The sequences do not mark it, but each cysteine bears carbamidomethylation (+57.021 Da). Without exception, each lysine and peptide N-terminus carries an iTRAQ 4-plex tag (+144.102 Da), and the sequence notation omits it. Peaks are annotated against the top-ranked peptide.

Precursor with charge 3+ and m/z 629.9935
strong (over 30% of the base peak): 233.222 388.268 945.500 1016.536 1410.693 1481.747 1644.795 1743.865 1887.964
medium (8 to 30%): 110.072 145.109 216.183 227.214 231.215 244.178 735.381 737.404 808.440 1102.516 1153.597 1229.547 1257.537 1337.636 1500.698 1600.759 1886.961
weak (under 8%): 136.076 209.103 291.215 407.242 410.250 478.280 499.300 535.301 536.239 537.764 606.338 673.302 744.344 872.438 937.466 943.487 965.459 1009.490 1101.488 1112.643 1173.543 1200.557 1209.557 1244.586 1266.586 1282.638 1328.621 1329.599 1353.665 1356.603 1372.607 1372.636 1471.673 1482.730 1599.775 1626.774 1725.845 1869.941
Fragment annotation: -
Likeliest peptide: no confident match
Precursor neutral mass: 1886.959 Da

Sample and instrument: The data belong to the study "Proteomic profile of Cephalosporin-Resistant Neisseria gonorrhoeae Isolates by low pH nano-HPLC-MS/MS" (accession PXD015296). Taxon: Neisseria gonorrhoeae. Recorded for this sample: material: cells; medium: GC agar; time: 20 h growth; extract: whole-cell lysate, tryptic peptides; itraq channels: reference strain ATCC 49226 (114) and three cephalosporin-resistant clinical isolates (115, 116, 117). Proteins were proteolysed with trypsin. Measured on Q Exactive.